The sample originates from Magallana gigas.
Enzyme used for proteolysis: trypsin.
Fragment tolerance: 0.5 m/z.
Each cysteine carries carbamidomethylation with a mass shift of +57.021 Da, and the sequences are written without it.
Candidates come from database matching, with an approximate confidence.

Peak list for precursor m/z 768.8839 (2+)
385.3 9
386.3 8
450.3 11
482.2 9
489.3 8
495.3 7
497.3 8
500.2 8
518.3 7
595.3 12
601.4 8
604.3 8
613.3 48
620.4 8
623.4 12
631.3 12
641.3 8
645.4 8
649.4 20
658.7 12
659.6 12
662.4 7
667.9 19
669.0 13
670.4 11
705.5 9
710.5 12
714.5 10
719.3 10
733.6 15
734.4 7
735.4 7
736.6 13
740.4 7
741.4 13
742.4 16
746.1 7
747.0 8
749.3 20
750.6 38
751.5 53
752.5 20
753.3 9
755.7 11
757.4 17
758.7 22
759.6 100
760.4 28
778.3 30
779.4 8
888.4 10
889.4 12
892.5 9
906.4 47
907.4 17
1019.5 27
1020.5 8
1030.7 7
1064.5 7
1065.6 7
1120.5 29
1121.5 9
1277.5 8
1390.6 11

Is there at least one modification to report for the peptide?
No, there is none to report.

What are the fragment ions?
y4 (489.3); y5 +C (649.4); y6 +E (778.3); y7 +Q (906.4); y8 +L (1019.5); y9 +T (1120.5); y11^2 +TL (667.9); b5 (518.3); b6 +L (631.3); b8 +QE (888.4); b11 +CTQ (1277.5); b12 +L (1390.6); b5-H2O (500.2); b6-H2O (613.3); b7-H2O (741.4); b7-NH3 (742.4); parent-H2O^2 (759.6); y6 isotope (779.4); y7 isotope (907.4); y8 isotope (1020.5); y9 isotope (1121.5)

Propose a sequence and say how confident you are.
SDTLTLQECTQLK
Match confidence: 99%
Alternatives: none

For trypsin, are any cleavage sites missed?
No missed sites.

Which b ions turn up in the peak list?
b5, b6, b8, b11 and b12.

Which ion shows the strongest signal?
Ion parent-H2O^2 is the peak at m/z 759.6: the whole peptide after loss of water.

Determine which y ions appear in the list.
y4, y5, y6, y7, y8, y9 and y11.